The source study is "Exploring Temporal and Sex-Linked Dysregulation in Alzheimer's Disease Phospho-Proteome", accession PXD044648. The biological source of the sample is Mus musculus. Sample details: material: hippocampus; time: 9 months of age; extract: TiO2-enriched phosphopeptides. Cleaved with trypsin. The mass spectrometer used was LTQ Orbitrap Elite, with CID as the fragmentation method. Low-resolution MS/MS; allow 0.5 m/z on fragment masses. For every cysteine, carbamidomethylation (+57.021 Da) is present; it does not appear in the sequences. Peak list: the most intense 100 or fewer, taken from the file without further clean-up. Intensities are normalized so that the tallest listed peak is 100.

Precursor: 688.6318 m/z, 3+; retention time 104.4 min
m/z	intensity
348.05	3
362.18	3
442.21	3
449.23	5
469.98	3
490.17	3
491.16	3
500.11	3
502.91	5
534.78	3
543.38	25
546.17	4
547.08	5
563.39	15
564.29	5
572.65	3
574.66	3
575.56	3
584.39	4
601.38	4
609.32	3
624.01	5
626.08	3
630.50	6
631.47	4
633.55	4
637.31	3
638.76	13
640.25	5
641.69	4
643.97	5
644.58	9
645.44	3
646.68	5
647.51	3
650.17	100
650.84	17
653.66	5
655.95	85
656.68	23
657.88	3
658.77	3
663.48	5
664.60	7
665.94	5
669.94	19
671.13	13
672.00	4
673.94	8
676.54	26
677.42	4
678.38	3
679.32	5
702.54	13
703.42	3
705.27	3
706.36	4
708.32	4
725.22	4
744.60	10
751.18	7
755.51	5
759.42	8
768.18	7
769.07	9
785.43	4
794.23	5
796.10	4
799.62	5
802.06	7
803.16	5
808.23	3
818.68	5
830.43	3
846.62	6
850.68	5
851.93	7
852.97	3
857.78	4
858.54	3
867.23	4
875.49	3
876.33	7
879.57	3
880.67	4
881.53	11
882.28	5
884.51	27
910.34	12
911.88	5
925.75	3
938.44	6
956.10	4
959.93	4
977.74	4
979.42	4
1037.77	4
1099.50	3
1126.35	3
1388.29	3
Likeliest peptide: S[Phospho]EPDDELLFDFLNSSQK
P(correct): 99%
Could also be: n/a
Calculated monoisotopic mass: 2062.8772 Da; Matched intensity: 36%; Cleavages seen: 9 of 16; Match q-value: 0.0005; Protein: Golgin subfamily A member 5 (Golga5, Q9QYE6); Position in protein: 116-132
Ions assigned: 362.18 y3+; 449.23 y4+; 563.39 y5+; 676.54 y6+; 938.44 y8+; 543.38 y9++; 656.68 y11++; 884.51 y15++; 624.01 b5+; 979.42 b8+; 1126.35 b9+; 881.53 b8-H3PO4+; 702.54 b12-H3PO4++; 759.42 b13-H3PO4++; 910.34 b16-H3PO4++; 655.95 precursor-H3PO4+++; 564.29 y5+ 13C; 677.42 y6+ 13C